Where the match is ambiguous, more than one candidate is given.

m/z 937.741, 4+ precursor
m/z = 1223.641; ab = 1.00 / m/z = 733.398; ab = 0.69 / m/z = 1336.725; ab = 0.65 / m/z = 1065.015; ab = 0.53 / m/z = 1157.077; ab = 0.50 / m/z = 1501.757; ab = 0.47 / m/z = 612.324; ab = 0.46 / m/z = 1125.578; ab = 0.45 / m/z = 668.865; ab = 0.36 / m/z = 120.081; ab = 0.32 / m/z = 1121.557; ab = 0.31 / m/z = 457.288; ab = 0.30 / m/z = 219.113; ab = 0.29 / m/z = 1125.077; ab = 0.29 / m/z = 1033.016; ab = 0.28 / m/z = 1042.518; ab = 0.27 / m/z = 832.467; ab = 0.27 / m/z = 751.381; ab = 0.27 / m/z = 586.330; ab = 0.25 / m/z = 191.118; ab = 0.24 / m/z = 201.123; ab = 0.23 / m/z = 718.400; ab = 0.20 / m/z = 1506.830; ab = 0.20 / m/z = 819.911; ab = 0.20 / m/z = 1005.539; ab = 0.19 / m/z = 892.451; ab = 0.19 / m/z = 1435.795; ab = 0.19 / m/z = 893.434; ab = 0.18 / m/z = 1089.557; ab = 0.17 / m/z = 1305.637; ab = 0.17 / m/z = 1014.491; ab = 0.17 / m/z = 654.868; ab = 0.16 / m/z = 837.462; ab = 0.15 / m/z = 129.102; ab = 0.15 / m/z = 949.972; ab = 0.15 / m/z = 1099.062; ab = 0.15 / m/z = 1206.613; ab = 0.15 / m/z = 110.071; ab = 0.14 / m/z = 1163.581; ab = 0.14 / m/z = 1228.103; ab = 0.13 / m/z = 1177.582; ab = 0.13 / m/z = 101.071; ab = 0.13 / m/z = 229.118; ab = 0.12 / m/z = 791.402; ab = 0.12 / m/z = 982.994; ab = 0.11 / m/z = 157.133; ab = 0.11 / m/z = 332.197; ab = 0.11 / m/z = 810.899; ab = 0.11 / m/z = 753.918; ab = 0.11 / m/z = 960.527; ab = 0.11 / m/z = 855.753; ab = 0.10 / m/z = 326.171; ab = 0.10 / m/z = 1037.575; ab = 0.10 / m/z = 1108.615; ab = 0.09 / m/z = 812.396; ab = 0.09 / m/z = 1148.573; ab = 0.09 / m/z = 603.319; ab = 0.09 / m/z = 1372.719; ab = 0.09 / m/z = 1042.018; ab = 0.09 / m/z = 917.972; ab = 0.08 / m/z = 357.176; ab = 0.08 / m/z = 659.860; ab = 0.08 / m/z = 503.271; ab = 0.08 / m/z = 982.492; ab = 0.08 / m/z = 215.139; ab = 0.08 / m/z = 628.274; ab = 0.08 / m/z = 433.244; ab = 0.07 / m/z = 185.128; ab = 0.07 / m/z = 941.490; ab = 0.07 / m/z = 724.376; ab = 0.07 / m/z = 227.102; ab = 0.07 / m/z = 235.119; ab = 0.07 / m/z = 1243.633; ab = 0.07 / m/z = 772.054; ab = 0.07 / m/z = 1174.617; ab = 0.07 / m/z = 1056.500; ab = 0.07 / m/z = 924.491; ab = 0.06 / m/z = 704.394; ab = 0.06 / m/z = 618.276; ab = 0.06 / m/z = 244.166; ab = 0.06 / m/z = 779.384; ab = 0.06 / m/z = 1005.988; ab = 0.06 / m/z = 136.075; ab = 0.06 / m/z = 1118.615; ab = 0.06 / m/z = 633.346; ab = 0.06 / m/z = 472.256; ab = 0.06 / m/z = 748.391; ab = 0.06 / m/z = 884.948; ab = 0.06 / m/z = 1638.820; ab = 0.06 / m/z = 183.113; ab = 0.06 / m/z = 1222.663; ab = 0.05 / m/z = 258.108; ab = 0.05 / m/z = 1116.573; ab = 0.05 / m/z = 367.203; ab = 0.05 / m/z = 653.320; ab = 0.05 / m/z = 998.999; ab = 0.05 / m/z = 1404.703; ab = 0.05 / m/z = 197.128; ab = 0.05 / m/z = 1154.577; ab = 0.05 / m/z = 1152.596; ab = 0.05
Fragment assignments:
m/z 244.166: y2 +PK
m/z 457.288: y4 +GR
m/z 586.330: y5 +E
m/z 733.398: y6 +F
m/z 367.203: y6++
m/z 832.467: y7 +V
m/z 960.527: y8 +Q
m/z 1177.582: y10 +GC(cam)
m/z 1305.637: y12 +GA
m/z 653.320: y12++
m/z 1404.703: y13 +V
m/z 1501.757: y14 +P
m/z 751.381: y14++
m/z 1638.820: y15 +H
m/z 819.911: y15++
m/z 893.434: y16++ +M(ox)
m/z 949.972: y17++ +L
m/z 1014.491: y18++ +E
m/z 1065.015: y19++ +T
m/z 1121.557: y20++ +I
m/z 1157.077: y21++ +A
m/z 1206.613: y22++ +V
m/z 219.113: b2 +AF
m/z 332.197: b3 +L
m/z 433.244: b4 +T
m/z 724.376: b7 +GPH
m/z 837.462: b8 +I
m/z 924.491: b9 +S
m/z 1037.575: b10 +L
m/z 1108.615: b11 +A
m/z 1223.641: b12 +D
m/z 612.324: b12++
m/z 1336.725: b13 +L
m/z 668.865: b13++
m/z 1435.795: b14 +V
m/z 718.400: b14++
m/z 1506.830: b15 +A
m/z 753.918: b15++
m/z 129.102: y1-H2O
m/z 810.899: y15-H2O++
m/z 917.972: y17-CH4SO++
m/z 982.492: y18-CH4SO++
m/z 1005.988: y18-NH3++
m/z 1033.016: y19-CH4SO++
m/z 1056.500: y19-NH3++
m/z 1089.557: y20-CH4SO++
m/z 1125.077: y21-CH4SO++
m/z 1148.573: y21-NH3++
m/z 1174.617: y22-CH4SO++
m/z 472.256: b5-H2O
m/z 603.319: b12-H2O++
m/z 659.860: b13-H2O++
m/z 191.118: a2
m/z 157.133: int(LA-CO)
m/z 183.113: int(IS-H2O)
m/z 185.128: int(LA)
m/z 197.128: int(PV)
m/z 201.123: int(IS)
m/z 215.139: int(LT)
m/z 229.118: int(DL)
m/z 235.119: int(PH)
m/z 101.071: immonium Q
m/z 110.071: immonium H
m/z 120.081: immonium F
m/z 982.994: y18-CH4SO++ M+1
m/z 1125.578: y21-CH4SO++ M+1
Proposed sequence: AFLTGPHISLADLVAITELM(ox)HPVGAGC(cam)QVFEGRPK
ID confidence: 0.99
PTMs: oxidation on M20 and carbamidomethylation on C27
Chemical formula: C168H267N45O48S2
Monoisotopic mass: 3746.9277 Da
Matched intensity: 81%
Cleavages seen: 27 of 34
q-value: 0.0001
Protein match: Glutathione S-transferase theta-1 (GSTT1, P30711)
Species: Homo sapiens

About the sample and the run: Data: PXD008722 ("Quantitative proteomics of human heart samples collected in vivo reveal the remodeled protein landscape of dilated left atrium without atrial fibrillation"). The sample analysed here came from Homo sapiens. Experimental condition: material: right atrium biopsy; clinical group: mitral valve regurgitation; fraction: 5. The protease here was trypsin. The mass spectrometer used was Q Exactive, with HCD as the fragmentation method.